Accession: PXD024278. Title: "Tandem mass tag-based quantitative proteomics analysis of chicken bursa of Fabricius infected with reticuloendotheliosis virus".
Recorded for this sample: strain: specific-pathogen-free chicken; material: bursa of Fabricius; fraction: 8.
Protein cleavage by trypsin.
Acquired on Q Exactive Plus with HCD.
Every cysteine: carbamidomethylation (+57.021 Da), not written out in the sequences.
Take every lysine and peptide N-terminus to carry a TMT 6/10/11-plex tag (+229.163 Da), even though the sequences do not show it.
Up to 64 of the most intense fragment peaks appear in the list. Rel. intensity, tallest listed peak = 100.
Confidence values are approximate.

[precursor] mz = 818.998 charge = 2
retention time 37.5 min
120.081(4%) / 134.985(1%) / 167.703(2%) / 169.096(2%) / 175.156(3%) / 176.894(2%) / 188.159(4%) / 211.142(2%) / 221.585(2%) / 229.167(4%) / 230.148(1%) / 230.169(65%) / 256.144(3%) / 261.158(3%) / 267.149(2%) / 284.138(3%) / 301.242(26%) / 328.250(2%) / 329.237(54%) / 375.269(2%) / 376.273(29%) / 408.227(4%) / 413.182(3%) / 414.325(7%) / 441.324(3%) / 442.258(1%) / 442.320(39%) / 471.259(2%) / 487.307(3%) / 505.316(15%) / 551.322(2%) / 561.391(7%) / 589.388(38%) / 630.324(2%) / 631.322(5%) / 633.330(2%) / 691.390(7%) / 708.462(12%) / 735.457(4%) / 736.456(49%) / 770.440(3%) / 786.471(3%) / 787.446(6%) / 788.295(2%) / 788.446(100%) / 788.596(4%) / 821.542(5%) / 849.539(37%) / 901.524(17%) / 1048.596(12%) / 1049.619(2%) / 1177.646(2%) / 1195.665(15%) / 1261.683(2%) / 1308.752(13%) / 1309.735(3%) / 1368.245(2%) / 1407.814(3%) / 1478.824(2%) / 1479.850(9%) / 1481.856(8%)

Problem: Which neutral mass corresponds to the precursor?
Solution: In daltons, 1635.981, from (m/z − 1.00728) × 2.

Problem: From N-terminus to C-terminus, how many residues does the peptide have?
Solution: The peptide is 9 residues long.

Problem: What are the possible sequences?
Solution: VIFFLPWEK
P(correct): 99%

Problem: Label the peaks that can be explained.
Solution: 120.08 imm(F) | 211.14 internal LP | 230.17 whole tag | 256.14 internal PW-CO | 261.16 internal IF | 284.14 internal PW | 301.24 a1 | 329.24 b1 | 376.27 y1 | 408.23 internal IFF | 413.18 internal PWE | 414.33 a2 | 442.26 y5-H2O++ | 442.32 b2 | 487.31 y2-H2O | 505.32 y2 | 561.39 a3 | 589.39 b3 | 691.39 y3 | 708.46 a4 | 736.46 b4 | 770.44 y4-H2O | 788.45 y4 | 821.54 a5 | 849.54 b5 | 901.52 y5 | 1048.60 y6 | 1177.65 y7-H2O | 1195.67 y7 | 1308.75 y8

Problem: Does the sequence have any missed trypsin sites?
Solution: None present.

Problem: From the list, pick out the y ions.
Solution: y1, y2, y3, y4, y5, y6, y7 and y8.